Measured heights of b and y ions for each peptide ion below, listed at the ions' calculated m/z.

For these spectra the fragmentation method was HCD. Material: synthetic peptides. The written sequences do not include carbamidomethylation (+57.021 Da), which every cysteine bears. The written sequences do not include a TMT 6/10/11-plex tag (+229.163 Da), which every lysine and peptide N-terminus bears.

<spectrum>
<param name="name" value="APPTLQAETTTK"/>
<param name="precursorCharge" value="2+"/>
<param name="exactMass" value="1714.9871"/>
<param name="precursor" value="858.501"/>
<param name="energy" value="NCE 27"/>
<x>708.401 301.207 1415.794 376.276 398.260 477.323 679.419 709.445 879.498 578.371 659.874 808.461 837.503 1007.557 596.361 1037.583 1318.742</x>
<int>100 35 9 4 3 3 3 3 3 2 2 2 2 2 1 1 1</int>
<ann>"y_11²⁺" "b_1" "y_11" "y_1" "b_2" "y_2" "y_4" "b_5" "y_6" "y_3" "y_10²⁺" "y_5" "b_6" "y_7" "b_4" "b_8" "y_10"</ann>
</spectrum>

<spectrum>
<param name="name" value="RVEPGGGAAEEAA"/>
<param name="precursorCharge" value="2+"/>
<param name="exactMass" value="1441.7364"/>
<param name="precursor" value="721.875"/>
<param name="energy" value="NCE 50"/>
<x>441.753 477.272 386.271 614.382 882.500 413.243 161.092 512.790 953.537 485.340 825.478 577.312 1024.574</x>
<int>100 72 48 41 35 30 25 17 17 9 8 6 4</int>
<ann>"b_7²⁺" "b_8²⁺" "b_1" "b_3" "b_7" "b_6²⁺" "y_2" "b_9²⁺" "b_8" "b_2" "b_6" "b_10²⁺" "b_9"</ann>
</spectrum>

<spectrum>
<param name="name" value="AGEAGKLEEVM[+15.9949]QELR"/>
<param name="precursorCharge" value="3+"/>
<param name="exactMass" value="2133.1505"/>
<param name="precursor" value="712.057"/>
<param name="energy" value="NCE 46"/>
<x>288.203 175.119 672.382 607.861 487.271 486.798 301.207 543.340 558.308 615.330 358.229 545.304 721.916 417.246</x>
<int>100 98 84 63 56 52 31 23 20 20 18 17 14 7</int>
<ann>"y_2" "y_1" "b_9²⁺" "b_8²⁺" "b_3" "b_6²⁺" "b_1" "b_7²⁺" "b_4" "b_5" "b_2" "y_4" "b_10²⁺" "y_3"</ann>
</spectrum>

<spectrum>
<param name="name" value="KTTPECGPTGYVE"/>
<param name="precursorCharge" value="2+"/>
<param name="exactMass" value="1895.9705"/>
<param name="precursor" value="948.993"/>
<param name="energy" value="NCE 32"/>
<x>744.400 825.932 715.889 616.839 875.466 789.523 588.328 1015.619 587.428 247.129 1232.671 665.365 1175.649 688.476 148.060 1108.462 1487.793 410.192 882.366 1430.771</x>
<int>100 60 47 39 21 20 15 12 11 9 9 8 8 7 3 3 2 1 1 1</int>
<ann>"b_10²⁺" "b_11²⁺" "b_9²⁺" "b_7²⁺" "b_12²⁺" "b_3" "b_6²⁺" "b_5" "b_1" "y_2" "b_7" "b_8²⁺" "b_6" "b_2" "y_1" "y_10" "b_10" "y_3" "y_8" "b_9"</ann>
</spectrum>

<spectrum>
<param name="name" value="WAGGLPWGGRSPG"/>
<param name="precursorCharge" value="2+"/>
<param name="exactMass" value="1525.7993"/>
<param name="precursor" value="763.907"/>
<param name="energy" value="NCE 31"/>
<x>714.414 634.349 813.400 416.250 677.865 1111.564 487.287 173.092 1040.527 601.330 530.268 260.124 997.546 544.308 926.484 1054.567 716.347 983.506 473.247 811.466</x>
<int>100 87 68 65 55 48 37 31 30 26 15 13 13 11 7 7 6 6 5 4</int>
<ann>"b_5" "b_10²⁺" "y_8" "b_1" "b_11²⁺" "y_12" "b_2" "y_2" "y_11" "b_4" "y_6" "y_3" "b_7" "b_3" "y_9" "b_8" "y_7" "y_10" "y_5" "b_6"</ann>
</spectrum>

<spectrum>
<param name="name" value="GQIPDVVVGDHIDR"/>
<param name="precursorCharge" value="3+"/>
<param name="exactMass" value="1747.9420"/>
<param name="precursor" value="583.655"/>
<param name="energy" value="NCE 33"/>
<x>528.334 740.414 712.337 811.406 540.289 839.482 415.250 406.206 175.119 356.672 910.474 270.648 938.551 455.741 403.230 655.316 290.146 328.162 505.275 611.315 287.192 1009.543 1124.569 787.922 1221.622 673.867 1037.619 1209.668</x>
<int>100 98 68 57 51 48 46 40 28 23 19 15 15 13 10 10 6 5 4 4 3 3 3 2 2 1 1 1</int>
<ann>"b_3" "b_5" "y_6" "y_7" "y_4" "b_6" "b_2" "y_7²⁺" "y_1" "y_6²⁺" "y_8" "y_4²⁺" "b_7" "y_8²⁺" "y_3" "y_5" "y_2" "y_5²⁺" "y_9²⁺" "y_11²⁺" "b_1" "y_9" "y_10" "b_13²⁺" "y_11" "b_11²⁺" "b_8" "b_10"</ann>
</spectrum>

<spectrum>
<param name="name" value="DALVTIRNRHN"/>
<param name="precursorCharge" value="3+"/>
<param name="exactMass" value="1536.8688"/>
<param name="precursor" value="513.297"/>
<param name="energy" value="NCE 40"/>
<x>529.318 416.234 345.197 628.387 634.885 133.061 270.120 729.434 597.347 499.813 556.835 426.221 540.264 455.752</x>
<int>100 66 56 31 29 27 15 15 13 11 9 4 4 2</int>
<ann>"b_3" "b_2" "b_1" "b_4" "b_9²⁺" "y_1" "y_2" "b_5" "y_10²⁺" "b_7²⁺" "b_8²⁺" "y_3" "y_4" "y_7²⁺"</ann>
</spectrum>

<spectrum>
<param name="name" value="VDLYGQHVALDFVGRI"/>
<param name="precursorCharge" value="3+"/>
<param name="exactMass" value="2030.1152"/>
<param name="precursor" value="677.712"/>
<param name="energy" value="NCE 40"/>
<x>905.493 777.434 890.509 557.350 444.266 591.361 720.413 521.780 706.388 989.578 819.472 329.239 571.314 345.224 606.832 720.888 1126.637 288.203</x>
<int>100 92 69 67 65 56 42 38 31 27 21 12 8 6 6 6 4 2</int>
<ann>"b_6" "b_5" "y_8" "b_3" "b_2" "y_5" "b_4" "b_7²⁺" "y_6" "y_9" "y_7" "b_1" "b_8²⁺" "y_3" "b_9²⁺" "b_11²⁺" "y_10" "y_2"</ann>
</spectrum>

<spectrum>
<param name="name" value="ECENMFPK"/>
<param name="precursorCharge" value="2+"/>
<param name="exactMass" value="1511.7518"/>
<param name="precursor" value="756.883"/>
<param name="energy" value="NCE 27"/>
<x>473.328 1040.438 893.369 359.213 620.397 648.286 762.329 376.276 519.243 865.480 1154.554 994.523</x>
<int>100 40 26 21 20 16 16 9 8 8 7 4</int>
<ann>"y_2" "b_6" "b_5" "b_1" "y_3" "b_3" "b_4" "y_1" "b_2" "y_5" "y_7" "y_6"</ann>
</spectrum>

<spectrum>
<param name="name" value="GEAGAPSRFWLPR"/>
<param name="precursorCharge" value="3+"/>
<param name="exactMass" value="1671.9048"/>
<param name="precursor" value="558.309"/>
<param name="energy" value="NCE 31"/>
<x>701.377 615.330 544.293 629.346 644.835 718.404 175.119 478.262 749.904 416.234 272.172 571.335 385.256 551.796 529.798 693.867 487.271 593.828 799.415 287.192 437.756 359.705 481.272 565.317</x>
<int>100 77 50 48 42 34 32 32 31 27 23 23 14 14 10 9 6 6 6 3 3 2 2 2</int>
<ann>"b_11²⁺" "b_5" "b_4" "y_11²⁺" "b_10²⁺" "y_5" "y_1" "b_8²⁺" "b_12²⁺" "b_2" "y_2" "y_4" "y_3" "b_9²⁺" "y_8²⁺" "y_12²⁺" "b_3" "y_10²⁺" "b_7" "b_1" "y_6²⁺" "y_5²⁺" "y_7²⁺" "y_9²⁺"</ann>
</spectrum>